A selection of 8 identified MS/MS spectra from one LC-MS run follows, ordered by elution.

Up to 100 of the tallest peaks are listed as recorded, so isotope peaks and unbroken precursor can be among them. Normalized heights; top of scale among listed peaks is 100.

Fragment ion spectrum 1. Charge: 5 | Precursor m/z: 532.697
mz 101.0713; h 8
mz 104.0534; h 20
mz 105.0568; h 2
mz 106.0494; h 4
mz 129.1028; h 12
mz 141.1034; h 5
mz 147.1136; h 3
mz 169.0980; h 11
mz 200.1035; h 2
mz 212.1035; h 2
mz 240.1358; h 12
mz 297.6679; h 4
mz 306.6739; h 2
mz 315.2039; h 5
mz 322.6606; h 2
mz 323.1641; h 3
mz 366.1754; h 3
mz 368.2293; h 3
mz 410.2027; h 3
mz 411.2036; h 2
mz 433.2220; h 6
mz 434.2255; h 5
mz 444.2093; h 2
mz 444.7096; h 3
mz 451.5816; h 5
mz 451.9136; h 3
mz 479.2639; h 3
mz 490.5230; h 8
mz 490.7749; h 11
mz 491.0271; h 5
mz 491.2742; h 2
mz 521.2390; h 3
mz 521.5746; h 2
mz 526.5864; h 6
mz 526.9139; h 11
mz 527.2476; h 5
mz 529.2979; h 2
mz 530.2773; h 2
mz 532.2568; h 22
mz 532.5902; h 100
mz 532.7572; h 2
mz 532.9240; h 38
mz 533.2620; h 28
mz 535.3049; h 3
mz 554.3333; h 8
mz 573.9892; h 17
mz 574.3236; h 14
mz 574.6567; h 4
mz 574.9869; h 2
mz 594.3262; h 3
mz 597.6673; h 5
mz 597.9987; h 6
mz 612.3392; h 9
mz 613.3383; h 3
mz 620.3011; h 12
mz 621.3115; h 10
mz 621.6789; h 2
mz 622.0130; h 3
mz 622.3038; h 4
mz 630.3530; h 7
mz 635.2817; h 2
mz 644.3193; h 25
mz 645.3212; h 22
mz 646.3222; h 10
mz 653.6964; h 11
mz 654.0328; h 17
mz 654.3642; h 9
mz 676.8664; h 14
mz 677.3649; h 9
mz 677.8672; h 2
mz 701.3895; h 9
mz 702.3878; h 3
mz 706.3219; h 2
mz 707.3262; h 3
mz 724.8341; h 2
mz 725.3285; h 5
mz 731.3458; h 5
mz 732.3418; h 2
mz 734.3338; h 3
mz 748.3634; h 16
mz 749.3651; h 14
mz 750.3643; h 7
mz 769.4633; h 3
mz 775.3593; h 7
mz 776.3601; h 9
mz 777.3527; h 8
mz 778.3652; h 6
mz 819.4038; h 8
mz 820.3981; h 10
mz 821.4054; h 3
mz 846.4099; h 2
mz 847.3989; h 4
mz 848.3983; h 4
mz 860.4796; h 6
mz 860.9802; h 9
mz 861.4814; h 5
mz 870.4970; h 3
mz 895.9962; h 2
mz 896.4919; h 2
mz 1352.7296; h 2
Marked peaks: 147.1136 = y1 | 315.2039 = y3 | 554.3333 = y6 | 769.4633 = y8 | 870.4970 = y9 | 535.3049 = y11++ | 1352.7296 = y14 | 676.8664 = y14++ | 451.5816 = y14+++ | 860.4796 = y18++ | 573.9892 = y18+++ | 895.9962 = y19++ | 597.6673 = y19+++ | 653.6964 = y21+++ | 529.2979 = b5 | 630.3530 = b6 | 701.3895 = b7 | 129.1028 = y1-H2O | 368.2293 = y4-H2O | 490.7749 = y10-H2O++ | 612.3392 = b6-H2O | 306.6739 = b6-H2O++ | 240.1358 = int. APA | 479.2639 = int. PAAPAA | 101.0713 = imm. Q | 451.9136 = y14+++ isotope | 491.2742 = y10-H2O++ isotope | 574.3236 = y18+++ isotope | 574.6567 = y18+++ 2nd isotope | 574.9869 = y18+++ 3rd isotope | 597.9987 = y19+++ isotope | 613.3383 = b6-H2O isotope | 654.0328 = y21+++ isotope | 654.3642 = y21+++ 2nd isotope | 677.3649 = y14++ isotope | 677.8672 = y14++ 2nd isotope | 702.3878 = b7 isotope | 860.9802 = y18++ isotope | 861.4814 = y18++ 2nd isotope | 896.4919 = y19++ isotope
Putative peptide: KLDATTAPAAPAAKPADAQTSKPAAPAK
Estimated probability: 99%
PTMs: none | Matched intensity: 33% | Stretches of unproven order: K1-T5, P8-A9, P11-K14, P15-D17, A18-Q19, S21-K22, P23-A25, P26-A27
Likely interfering peptide: RFEPNMAQSDRDK, charge 3, m/z 531.92; its peaks: 433.2220 = b3 | 530.2773 = b4 | 620.3011 = y5 | 644.3193 = b5 | 748.3634 = y6 | 775.3593 = b6 | 819.4038 = y7

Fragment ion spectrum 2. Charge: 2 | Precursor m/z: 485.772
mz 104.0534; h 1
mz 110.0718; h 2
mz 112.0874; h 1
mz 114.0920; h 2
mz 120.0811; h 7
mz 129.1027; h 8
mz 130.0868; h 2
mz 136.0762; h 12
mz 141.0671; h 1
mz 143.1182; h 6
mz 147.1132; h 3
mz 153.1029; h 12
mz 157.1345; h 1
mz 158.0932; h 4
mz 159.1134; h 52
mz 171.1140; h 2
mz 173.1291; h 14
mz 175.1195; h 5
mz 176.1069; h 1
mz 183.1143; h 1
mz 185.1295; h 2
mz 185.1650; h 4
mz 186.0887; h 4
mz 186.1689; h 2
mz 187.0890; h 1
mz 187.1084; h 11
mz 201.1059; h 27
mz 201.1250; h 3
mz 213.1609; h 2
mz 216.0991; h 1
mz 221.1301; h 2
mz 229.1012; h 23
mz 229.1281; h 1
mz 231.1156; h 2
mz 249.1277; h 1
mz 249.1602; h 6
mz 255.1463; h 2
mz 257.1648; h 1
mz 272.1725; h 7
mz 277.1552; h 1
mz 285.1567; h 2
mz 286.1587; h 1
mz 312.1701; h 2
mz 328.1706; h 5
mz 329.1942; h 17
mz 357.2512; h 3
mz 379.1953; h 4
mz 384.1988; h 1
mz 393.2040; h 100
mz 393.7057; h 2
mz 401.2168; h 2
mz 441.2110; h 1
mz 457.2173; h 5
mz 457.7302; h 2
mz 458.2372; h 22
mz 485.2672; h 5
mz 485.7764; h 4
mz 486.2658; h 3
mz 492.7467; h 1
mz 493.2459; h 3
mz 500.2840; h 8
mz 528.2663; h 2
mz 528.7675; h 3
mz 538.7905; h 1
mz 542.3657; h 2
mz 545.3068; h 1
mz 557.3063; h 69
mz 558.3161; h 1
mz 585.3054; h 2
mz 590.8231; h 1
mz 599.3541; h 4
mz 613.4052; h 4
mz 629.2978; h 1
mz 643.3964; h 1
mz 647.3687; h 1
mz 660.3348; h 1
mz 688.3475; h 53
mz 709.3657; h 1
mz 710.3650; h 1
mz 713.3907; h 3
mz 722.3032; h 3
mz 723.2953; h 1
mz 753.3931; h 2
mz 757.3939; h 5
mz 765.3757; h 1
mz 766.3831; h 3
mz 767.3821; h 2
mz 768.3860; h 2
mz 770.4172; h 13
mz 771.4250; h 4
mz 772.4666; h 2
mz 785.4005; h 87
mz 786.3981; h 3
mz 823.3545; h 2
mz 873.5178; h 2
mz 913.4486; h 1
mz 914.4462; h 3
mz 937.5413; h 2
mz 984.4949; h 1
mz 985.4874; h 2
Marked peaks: 175.1195 = y1 | 272.1725 = y2 | 401.2168 = y3 | 500.2840 = y4 | 599.3541 = y5 | 713.3907 = y6 | 770.4172 = y7 | 201.1250 = b2 | 158.0932 = y1-NH3 | 255.1463 = y2-NH3 | 753.3931 = y7-NH3 | 183.1143 = b2-H2O | 173.1291 = a2 | 112.0874 = imm. R-NH3 | 771.4250 = y7 isotope
Putative peptide: SLGNVVEPR
Estimated probability: 90%
PTMs: none | Matched intensity: 10% | Stretches of unproven order: S1-L2
Likely interfering peptide: SVPMVEGPR, charge 2, m/z 486.25; its peaks: 187.1084 = b2 | 329.1942 = y3 | 458.2372 = y4 | 557.3063 = y5 | 688.3475 = y6 | 785.4005 = y7

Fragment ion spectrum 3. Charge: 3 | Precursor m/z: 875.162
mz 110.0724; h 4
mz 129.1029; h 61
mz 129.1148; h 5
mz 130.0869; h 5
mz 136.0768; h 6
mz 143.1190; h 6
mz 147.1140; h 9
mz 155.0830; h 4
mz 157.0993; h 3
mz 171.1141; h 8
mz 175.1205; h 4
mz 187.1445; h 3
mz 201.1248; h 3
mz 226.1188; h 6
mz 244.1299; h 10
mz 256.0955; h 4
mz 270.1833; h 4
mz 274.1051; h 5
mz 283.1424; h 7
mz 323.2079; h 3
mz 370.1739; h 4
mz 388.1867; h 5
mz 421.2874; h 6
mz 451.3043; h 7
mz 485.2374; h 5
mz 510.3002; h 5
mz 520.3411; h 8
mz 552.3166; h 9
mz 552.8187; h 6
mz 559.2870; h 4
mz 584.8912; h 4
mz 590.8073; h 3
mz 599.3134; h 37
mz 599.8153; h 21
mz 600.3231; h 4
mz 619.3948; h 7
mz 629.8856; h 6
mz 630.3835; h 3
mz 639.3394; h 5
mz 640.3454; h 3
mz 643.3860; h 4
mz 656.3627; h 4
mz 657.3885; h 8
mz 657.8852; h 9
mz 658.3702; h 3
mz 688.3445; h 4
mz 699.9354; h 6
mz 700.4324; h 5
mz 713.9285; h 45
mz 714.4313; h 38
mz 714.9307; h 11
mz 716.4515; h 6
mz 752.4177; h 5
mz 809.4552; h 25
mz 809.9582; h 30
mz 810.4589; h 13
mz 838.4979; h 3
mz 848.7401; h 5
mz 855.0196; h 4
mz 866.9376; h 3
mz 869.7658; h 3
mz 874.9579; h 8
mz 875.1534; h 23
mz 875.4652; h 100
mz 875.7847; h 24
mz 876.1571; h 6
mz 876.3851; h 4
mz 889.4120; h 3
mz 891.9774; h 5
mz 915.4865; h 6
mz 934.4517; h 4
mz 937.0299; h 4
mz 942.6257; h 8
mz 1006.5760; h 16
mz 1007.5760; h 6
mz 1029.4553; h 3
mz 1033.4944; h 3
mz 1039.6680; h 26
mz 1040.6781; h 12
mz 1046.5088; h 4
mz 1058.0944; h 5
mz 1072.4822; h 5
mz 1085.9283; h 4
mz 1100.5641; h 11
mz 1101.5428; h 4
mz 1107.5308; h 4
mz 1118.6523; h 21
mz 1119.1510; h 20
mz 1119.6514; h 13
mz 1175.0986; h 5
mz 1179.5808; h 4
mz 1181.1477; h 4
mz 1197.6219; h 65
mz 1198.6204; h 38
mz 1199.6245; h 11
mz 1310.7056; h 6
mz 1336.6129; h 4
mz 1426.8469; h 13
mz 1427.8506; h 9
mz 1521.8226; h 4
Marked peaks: 147.1140 = y1 | 510.3002 = y4 | 639.3394 = y5 | 752.4177 = y6 | 915.4865 = y7 | 1100.5641 = y9 | 1197.6219 = y10 | 599.3134 = y10++ | 1310.7056 = y11 | 809.4552 = y14++ | 1118.6523 = y20++ | 388.1867 = b4 | 485.2374 = b5 | 1006.5760 = b10 | 552.3166 = b11++ | 657.3885 = b13++ | 1426.8469 = b14 | 713.9285 = b14++ | 129.1029 = y1-H2O | 130.0869 = y1-NH3 | 590.8073 = y10-NH3++ | 370.1739 = b4-H2O | 1181.1477 = b22-NH3++ | 875.1534 = prec+++ | 155.0830 = int. PG | 201.1248 = int. TV | 244.1299 = int. DK | 283.1424 = int. PGQ | 323.2079 = int. KPP | 451.3043 = int. KPPK | 559.2870 = int. PGQYI | 619.3948 = int. PPKKPA | 136.0768 = imm. Y | 552.8187 = b11++ isotope | 599.8153 = y10++ isotope | 640.3454 = y5 isotope | 657.8852 = b13++ isotope | 714.4313 = b14++ isotope | 714.9307 = b14++ 2nd isotope | 809.9582 = y14++ isotope | 810.4589 = y14++ 2nd isotope | 1007.5760 = b10 isotope | 1119.1510 = y20++ isotope | 1119.6514 = y20++ 2nd isotope | 1198.6204 = y10 isotope | 1199.6245 = y10 2nd isotope | 1427.8506 = b14 isotope
Putative peptide: SGDKPPKKPAPPLLPGQYIEYTVK
Estimated probability: 99%
PTMs: none | Matched intensity: 64% | Stretches of unproven order: S1-K4, P6-A10, P12-L13, G16-Q17, Y21-V23

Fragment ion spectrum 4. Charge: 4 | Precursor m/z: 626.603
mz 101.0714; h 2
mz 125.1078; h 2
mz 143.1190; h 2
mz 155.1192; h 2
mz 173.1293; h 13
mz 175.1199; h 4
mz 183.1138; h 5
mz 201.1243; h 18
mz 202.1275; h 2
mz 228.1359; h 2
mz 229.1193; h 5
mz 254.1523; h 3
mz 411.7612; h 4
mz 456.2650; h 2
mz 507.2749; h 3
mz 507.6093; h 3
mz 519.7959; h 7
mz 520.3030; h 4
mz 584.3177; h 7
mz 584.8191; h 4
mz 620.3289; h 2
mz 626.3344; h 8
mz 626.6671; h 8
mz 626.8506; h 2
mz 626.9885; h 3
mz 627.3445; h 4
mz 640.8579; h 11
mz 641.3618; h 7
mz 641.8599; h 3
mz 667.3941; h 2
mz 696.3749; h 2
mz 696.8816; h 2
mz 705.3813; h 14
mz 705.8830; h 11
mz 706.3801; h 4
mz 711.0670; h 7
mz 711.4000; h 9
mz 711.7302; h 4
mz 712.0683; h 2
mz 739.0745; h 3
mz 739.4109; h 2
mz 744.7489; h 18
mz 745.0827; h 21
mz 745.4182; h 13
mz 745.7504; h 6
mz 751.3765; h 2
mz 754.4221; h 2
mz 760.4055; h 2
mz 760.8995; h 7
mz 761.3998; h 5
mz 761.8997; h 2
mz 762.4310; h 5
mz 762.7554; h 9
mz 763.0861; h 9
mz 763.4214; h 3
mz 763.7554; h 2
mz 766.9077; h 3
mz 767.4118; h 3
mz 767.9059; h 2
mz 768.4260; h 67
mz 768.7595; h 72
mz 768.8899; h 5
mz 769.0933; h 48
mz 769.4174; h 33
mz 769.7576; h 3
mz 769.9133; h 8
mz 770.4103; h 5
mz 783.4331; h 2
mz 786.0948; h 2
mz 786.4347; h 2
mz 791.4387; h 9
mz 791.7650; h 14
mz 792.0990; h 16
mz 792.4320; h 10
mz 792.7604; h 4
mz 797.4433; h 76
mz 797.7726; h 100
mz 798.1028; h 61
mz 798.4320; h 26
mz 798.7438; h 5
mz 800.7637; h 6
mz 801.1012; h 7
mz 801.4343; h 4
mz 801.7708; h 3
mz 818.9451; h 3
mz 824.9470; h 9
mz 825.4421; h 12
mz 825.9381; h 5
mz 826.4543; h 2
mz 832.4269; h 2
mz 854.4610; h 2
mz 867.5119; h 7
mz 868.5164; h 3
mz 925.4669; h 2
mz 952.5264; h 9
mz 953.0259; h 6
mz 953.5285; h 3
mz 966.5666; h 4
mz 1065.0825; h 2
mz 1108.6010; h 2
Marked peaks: 175.1199 = y1 | 411.7612 = y6++ | 519.7959 = y8++ | 584.3177 = y9++ | 640.8579 = y10++ | 705.3813 = y11++ | 769.4174 = y12++ | 818.9451 = y13++ | 854.4610 = y14++ | 952.5264 = y16++ | 711.0670 = y18+++ | 744.7489 = y19+++ | 768.4260 = y20+++ | 797.4433 = y21+++ | 201.1243 = b2 | 867.5119 = b9 | 966.5666 = b10 | 696.3749 = y11-H2O++ | 760.4055 = y12-H2O++ | 760.8995 = y12-NH3++ | 183.1138 = b2-H2O | 254.1523 = b3-H2O | 173.1293 = a2 | 228.1359 = int. VQ | 101.0714 = imm. Q | 202.1275 = b2 isotope | 584.8191 = y9++ isotope | 641.3618 = y10++ isotope | 641.8599 = y10++ 2nd isotope | 696.8816 = y11-H2O++ isotope | 705.8830 = y11++ isotope | 706.3801 = y11++ 2nd isotope | 711.4000 = y18+++ isotope | 711.7302 = y18+++ 2nd isotope | 712.0683 = y18+++ 3rd isotope | 745.0827 = y19+++ isotope | 745.4182 = y19+++ 2nd isotope | 745.7504 = y19+++ 3rd isotope | 761.3998 = y12-NH3++ isotope | 761.8997 = y12-NH3++ 2nd isotope | 768.7595 = y20+++ isotope | 769.0933 = y20+++ 2nd isotope | 769.9133 = y12++ isotope | 770.4103 = y12++ 2nd isotope | 797.7726 = y21+++ isotope | 798.1028 = y21+++ 2nd isotope | 798.4320 = y21+++ 3rd isotope | 868.5164 = b9 isotope | 953.0259 = y16++ isotope | 953.5285 = y16++ 2nd isotope
Putative peptide: LSATARPVAVQELESELHQLRR
Estimated probability: 99%
PTMs: none | Matched intensity: 77% | Stretches of unproven order: A5-R6, P7-V8, S15-E16, L17-R21

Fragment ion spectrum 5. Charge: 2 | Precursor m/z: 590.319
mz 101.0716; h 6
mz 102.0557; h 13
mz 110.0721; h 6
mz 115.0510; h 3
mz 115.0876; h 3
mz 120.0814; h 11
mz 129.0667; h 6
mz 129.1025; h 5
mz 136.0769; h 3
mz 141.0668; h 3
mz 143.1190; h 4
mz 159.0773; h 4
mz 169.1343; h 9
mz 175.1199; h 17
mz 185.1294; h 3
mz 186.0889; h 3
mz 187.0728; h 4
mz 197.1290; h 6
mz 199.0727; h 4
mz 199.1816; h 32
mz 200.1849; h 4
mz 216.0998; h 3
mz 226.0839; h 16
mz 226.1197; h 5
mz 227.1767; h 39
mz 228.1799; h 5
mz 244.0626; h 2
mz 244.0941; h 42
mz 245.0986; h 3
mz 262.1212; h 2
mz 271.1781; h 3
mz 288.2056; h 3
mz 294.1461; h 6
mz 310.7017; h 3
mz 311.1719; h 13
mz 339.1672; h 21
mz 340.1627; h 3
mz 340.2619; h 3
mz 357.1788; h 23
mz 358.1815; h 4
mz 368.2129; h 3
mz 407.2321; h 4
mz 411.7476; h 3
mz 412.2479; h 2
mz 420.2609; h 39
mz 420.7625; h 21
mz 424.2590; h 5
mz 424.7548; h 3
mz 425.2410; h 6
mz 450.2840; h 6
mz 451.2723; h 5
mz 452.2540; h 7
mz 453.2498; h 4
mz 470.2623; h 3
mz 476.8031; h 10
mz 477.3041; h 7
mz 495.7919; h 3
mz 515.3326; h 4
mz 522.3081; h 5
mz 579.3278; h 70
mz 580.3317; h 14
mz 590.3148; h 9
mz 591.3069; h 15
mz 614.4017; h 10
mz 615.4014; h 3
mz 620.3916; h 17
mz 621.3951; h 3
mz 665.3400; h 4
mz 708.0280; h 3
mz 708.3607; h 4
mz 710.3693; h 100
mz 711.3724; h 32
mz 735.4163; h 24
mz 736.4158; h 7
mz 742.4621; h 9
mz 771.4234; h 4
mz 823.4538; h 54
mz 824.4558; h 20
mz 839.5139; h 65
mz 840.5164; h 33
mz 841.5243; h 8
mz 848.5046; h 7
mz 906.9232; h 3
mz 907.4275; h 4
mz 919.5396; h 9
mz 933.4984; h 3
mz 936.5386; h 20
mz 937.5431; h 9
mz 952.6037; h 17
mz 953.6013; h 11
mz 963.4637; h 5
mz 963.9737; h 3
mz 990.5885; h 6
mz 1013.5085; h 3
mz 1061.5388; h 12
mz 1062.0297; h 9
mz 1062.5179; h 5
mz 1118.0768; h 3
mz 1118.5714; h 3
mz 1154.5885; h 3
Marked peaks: 175.1199 = y1 | 288.2056 = y2 | 451.2723 = y3 | 522.3081 = y4 | 579.3278 = y5 | 710.3693 = y6 | 823.4538 = y7 | 936.5386 = y8 | 244.0941 = b2 | 357.1788 = b3 | 470.2623 = b4 | 271.1781 = y2-NH3 | 226.0839 = b2-H2O | 339.1672 = b3-H2O | 452.2540 = b4-H2O | 102.0557 = a1 | 216.0998 = a2 | 590.3148 = prec++ | 101.0716 = int. GA-CO | 129.0667 = int. GA | 136.0769 = imm. Y | 245.0986 = b2 isotope | 358.1815 = b3 isotope | 580.3317 = y5 isotope | 711.3724 = y6 isotope | 824.4558 = y7 isotope | 937.5431 = y8 isotope
Putative peptide: ENLLMGAYLR
Estimated probability: 99%
PTMs: none | Matched intensity: 45% | Stretches of unproven order: E1-N2
Likely interfering peptide: LILPQVQVLR, charge 2, m/z 589.89; its peaks: 227.1767 = b2 | 340.2619 = b3 | 515.3326 = y4 | 614.4017 = y5 | 742.4621 = y6 | 839.5139 = y7 | 952.6037 = y8

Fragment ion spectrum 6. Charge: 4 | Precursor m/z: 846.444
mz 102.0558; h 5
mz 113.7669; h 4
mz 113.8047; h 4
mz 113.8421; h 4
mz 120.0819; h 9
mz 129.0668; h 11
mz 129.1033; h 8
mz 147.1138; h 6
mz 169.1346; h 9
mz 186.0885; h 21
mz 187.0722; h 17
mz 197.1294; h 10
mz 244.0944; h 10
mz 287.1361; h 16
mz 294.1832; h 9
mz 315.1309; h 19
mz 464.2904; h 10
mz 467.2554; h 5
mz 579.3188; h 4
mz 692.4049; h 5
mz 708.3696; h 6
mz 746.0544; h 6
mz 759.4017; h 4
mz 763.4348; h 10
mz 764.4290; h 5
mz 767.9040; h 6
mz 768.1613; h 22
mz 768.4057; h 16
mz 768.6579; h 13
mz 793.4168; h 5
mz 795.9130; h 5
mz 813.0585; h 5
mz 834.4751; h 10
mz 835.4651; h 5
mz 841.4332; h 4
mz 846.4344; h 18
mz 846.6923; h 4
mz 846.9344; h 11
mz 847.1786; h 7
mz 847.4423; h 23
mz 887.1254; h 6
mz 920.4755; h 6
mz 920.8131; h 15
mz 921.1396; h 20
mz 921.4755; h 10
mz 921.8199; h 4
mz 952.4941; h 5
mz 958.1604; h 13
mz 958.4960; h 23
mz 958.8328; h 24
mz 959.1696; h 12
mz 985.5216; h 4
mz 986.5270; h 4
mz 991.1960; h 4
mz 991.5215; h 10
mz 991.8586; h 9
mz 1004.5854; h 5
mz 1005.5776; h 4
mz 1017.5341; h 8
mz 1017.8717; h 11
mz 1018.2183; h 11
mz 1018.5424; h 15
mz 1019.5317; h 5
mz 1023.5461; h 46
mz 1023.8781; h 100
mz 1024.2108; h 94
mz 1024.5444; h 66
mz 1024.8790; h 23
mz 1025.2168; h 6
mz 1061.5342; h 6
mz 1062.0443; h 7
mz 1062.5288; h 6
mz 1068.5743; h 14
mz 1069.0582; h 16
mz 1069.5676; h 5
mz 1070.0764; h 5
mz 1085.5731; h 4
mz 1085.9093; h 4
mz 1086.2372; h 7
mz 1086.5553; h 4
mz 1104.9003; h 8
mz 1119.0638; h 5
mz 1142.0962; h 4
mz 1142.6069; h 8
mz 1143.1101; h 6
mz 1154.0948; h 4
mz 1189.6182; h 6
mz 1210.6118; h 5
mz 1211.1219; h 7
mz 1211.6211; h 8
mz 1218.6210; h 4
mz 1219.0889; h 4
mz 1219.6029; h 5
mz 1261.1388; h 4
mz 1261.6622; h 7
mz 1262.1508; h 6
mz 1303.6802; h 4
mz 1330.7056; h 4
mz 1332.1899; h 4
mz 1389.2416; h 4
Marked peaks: 147.1138 = y1 | 294.1832 = y2 | 464.2904 = y4 | 579.3188 = y5 | 692.4049 = y6 | 763.4348 = y7 | 834.4751 = y8 | 1004.5854 = y10 | 1068.5743 = y21++ | 1142.0962 = y22++ | 1210.6118 = y23++ | 1261.1388 = y24++ | 920.4755 = y26+++ | 958.1604 = y27+++ | 991.1960 = y28+++ | 1023.5461 = y29+++ | 1085.5731 = y31+++ | 129.0668 = b2 | 186.0885 = b3 | 315.1309 = b4 | 1218.6210 = b24++ | 129.1033 = y1-H2O | 287.1361 = a4 | 244.0944 = int. GGE | 102.0558 = imm. E | 120.0819 = imm. F | 920.8131 = y26+++ isotope | 921.1396 = y26+++ 2nd isotope | 921.4755 = y26+++ 3rd isotope | 958.4960 = y27+++ isotope | 958.8328 = y27+++ 2nd isotope | 959.1696 = y27+++ 3rd isotope | 991.5215 = y28+++ isotope | 991.8586 = y28+++ 2nd isotope | 1023.8781 = y29+++ isotope | 1024.2108 = y29+++ 2nd isotope | 1024.5444 = y29+++ 3rd isotope | 1085.9093 = y31+++ isotope | 1086.2372 = y31+++ 2nd isotope | 1142.6069 = y22++ isotope | 1143.1101 = y22++ 2nd isotope | 1211.1219 = y23++ isotope | 1211.6211 = y23++ 2nd isotope
Putative peptide: AGGEPVITHTHFTGTGTRFPNEAGLAAIDGLFK
Estimated probability: 99%
PTMs: none | Matched intensity: 61% | Stretches of unproven order: A1-G2, T8-H9, T13-A23, G30-L31

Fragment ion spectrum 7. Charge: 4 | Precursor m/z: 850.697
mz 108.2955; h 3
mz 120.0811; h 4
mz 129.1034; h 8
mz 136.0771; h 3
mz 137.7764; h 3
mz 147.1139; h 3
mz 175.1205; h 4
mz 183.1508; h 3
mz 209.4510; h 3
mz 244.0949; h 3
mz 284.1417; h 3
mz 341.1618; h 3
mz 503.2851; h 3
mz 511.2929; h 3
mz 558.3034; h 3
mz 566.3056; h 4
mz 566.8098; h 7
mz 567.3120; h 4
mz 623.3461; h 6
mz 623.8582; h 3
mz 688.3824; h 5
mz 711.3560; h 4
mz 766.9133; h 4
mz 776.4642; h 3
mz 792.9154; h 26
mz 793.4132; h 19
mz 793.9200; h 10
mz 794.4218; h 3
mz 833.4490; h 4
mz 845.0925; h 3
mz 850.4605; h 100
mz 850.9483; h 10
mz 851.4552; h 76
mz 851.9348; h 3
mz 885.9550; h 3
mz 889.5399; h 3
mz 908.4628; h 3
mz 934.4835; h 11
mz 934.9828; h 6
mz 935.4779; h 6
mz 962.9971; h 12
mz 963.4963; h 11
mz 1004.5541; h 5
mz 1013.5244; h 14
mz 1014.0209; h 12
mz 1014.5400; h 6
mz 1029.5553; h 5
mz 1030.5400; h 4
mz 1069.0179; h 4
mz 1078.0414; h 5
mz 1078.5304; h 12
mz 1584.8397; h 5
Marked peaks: 175.1205 = y1 | 711.3560 = y6 | 1584.8397 = y14 | 792.9154 = y14++ | 885.9550 = y15++ | 934.4835 = y16++ | 962.9971 = y17++ | 1013.5244 = y18++ | 1078.0414 = y19++ | 566.3056 = b5 | 889.5399 = b8 | 1004.5541 = b9 | 566.8098 = b10++ | 623.3461 = b11++ | 766.9133 = b14++ | 908.4628 = b16++ | 1069.0179 = y19-H2O++ | 558.3034 = b10-NH3++ | 244.0949 = int. DQ | 284.1417 = int. PW | 341.1618 = int. GPW | 120.0811 = imm. F | 567.3120 = b10++ isotope | 793.4132 = y14++ isotope | 793.9200 = y14++ 2nd isotope | 794.4218 = y14++ 3rd isotope | 934.9828 = y16++ isotope | 935.4779 = y16++ 2nd isotope | 963.4963 = y17++ isotope | 1014.0209 = y18++ isotope
Putative peptide: AKHQTPLLDQLETGPWPSFVSDIKQEAAHR
Estimated probability: 90%
PTMs: none | Matched intensity: 44% | Stretches of unproven order: A1-T5, P6-L8, P17-K24, Q25-H29

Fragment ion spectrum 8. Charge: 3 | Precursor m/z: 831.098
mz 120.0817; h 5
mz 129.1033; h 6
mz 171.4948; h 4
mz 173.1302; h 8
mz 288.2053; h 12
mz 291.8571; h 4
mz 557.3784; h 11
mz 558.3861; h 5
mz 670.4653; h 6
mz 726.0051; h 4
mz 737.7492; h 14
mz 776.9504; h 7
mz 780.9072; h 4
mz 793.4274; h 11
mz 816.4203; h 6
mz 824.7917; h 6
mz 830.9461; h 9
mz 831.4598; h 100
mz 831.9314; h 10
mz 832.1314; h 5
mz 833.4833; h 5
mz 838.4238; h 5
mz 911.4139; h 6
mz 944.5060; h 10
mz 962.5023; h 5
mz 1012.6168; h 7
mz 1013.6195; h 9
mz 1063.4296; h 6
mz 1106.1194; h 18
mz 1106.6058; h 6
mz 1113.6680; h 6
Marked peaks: 288.2053 = y2 | 557.3784 = y5 | 670.4653 = y6 | 1012.6168 = y10 | 1113.6680 = y11 | 1063.4296 = b10 | 558.3861 = y5 isotope
Putative peptide: ELGMTGEETDITTTGGEVLGVILR
Estimated probability: 90%
PTMs: none | Matched intensity: 17% | Stretches of unproven order: E1-D10, I11-T13, G15-V18, G20-I22, L23-R24

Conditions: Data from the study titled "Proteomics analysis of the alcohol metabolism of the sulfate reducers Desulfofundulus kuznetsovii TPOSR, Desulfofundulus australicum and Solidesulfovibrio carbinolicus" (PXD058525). Sample conditions: material: cells; genotype: wild type; treatment: electron donor: methanol; dose: 20 mM; medium: sulfate basal medium with cobalt and vitamin B12; time: mid-exponential phase. Digestion of the proteins employed trypsin. MS/MS on Orbitrap Exploris 480, fragmentation by HCD.